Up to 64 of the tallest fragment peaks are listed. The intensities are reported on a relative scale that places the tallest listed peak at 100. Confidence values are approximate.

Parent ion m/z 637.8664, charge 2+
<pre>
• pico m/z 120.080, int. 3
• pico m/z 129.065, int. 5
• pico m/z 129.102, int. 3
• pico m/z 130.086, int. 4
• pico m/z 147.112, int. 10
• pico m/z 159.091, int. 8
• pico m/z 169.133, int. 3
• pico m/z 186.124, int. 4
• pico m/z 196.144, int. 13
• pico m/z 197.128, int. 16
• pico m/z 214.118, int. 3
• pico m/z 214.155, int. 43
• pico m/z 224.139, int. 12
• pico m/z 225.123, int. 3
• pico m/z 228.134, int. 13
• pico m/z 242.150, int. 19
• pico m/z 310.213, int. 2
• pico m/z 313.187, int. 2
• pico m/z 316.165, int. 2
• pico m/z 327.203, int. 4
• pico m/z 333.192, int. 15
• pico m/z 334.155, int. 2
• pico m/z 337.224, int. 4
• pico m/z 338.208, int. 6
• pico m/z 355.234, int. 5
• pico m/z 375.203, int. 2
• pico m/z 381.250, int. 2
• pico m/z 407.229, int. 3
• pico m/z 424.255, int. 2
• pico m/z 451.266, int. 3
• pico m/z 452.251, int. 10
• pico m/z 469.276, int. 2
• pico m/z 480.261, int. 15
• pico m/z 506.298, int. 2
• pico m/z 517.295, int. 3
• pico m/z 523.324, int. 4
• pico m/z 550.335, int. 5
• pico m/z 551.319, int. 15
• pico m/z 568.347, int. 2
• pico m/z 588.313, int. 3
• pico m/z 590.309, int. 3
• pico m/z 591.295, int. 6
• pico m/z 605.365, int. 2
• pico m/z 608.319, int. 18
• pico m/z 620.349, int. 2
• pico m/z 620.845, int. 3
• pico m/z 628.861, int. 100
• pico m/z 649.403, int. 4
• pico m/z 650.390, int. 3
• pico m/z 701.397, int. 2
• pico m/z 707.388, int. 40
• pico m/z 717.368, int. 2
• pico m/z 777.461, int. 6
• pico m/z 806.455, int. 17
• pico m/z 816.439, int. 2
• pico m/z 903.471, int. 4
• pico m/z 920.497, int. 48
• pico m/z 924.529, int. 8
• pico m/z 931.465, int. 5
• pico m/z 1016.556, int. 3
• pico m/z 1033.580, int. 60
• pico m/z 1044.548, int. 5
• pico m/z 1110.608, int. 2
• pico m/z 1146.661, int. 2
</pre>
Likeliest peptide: QIINVVQFWK
Probability: 0.99
PTMs: none
Chemical formula: C62H95N15O14
Theoretical neutral mass: 1273.7183 Da
Intensity explained: 88%
Cleavages seen: 9 of 9
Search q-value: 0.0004
Fragment ions:
<pre>
• pico m/z 120.080, int. 3 = imm F
• pico m/z 129.065, int. 5 = ?
• pico m/z 129.102, int. 3 = y1-H2O
• pico m/z 130.086, int. 4 = y1-NH3
• pico m/z 147.112, int. 10 = y1
• pico m/z 159.091, int. 8 = imm W
• pico m/z 169.133, int. 3 = ?
• pico m/z 186.124, int. 4 = int NV-CO
• pico m/z 196.144, int. 13 = ?
• pico m/z 197.128, int. 16 = ?
• pico m/z 214.118, int. 3 = int NV
• pico m/z 214.155, int. 43 = a2
• pico m/z 224.139, int. 12 = b2-H2O
• pico m/z 225.123, int. 3 = b2-NH3
• pico m/z 228.134, int. 13 = int IN
• pico m/z 242.150, int. 19 = b2
• pico m/z 310.213, int. 2 = ?
• pico m/z 313.187, int. 2 = int NVV
• pico m/z 316.165, int. 2 = y2-NH3
• pico m/z 327.203, int. 4 = int INV
• pico m/z 333.192, int. 15 = y2
• pico m/z 334.155, int. 2 = int FW
• pico m/z 337.224, int. 4 = b3-H2O
• pico m/z 338.208, int. 6 = b3-NH3
• pico m/z 355.234, int. 5 = b3
• pico m/z 375.203, int. 2 = int VQF
• pico m/z 381.250, int. 2 = ?
• pico m/z 407.229, int. 3 = ?
• pico m/z 424.255, int. 2 = ?
• pico m/z 451.266, int. 3 = b4-H2O
• pico m/z 452.251, int. 10 = b4-NH3
• pico m/z 469.276, int. 2 = b4
• pico m/z 480.261, int. 15 = y3
• pico m/z 506.298, int. 2 = ?
• pico m/z 517.295, int. 3 = y8^2
• pico m/z 523.324, int. 4 = ?
• pico m/z 550.335, int. 5 = b5-H2O
• pico m/z 551.319, int. 15 = b5-NH3
• pico m/z 568.347, int. 2 = b5
• pico m/z 588.313, int. 3 = ?
• pico m/z 590.309, int. 3 = y4-H2O
• pico m/z 591.295, int. 6 = y4-NH3
• pico m/z 605.365, int. 2 = ?
• pico m/z 608.319, int. 18 = y4
• pico m/z 620.349, int. 2 = ?
• pico m/z 620.845, int. 3 = ?
• pico m/z 628.861, int. 100 = precursor-H2O^2
• pico m/z 649.403, int. 4 = b6-H2O
• pico m/z 650.390, int. 3 = b6-NH3
• pico m/z 701.397, int. 2 = ?
• pico m/z 707.388, int. 40 = y5
• pico m/z 717.368, int. 2 = ?
• pico m/z 777.461, int. 6 = b7-H2O
• pico m/z 806.455, int. 17 = y6
• pico m/z 816.439, int. 2 = ?
• pico m/z 903.471, int. 4 = y7-NH3
• pico m/z 920.497, int. 48 = y7
• pico m/z 924.529, int. 8 = b8-H2O
• pico m/z 931.465, int. 5 = ?
• pico m/z 1016.556, int. 3 = y8-NH3
• pico m/z 1033.580, int. 60 = y8
• pico m/z 1044.548, int. 5 = ?
• pico m/z 1110.608, int. 2 = b9-H2O
• pico m/z 1146.661, int. 2 = y9
</pre>

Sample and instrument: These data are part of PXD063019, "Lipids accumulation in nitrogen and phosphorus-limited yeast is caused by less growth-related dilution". Organisms in this study: Yarrowia lipolytica and Rhodotorula toruloides. Sample details: strain: IFO0880; material: cells; method: label-free data-dependent acquisition, Orbitrap Fusion Lumos. Peptides were produced with trypsin as the protease. Tandem mass spectra were obtained by HCD.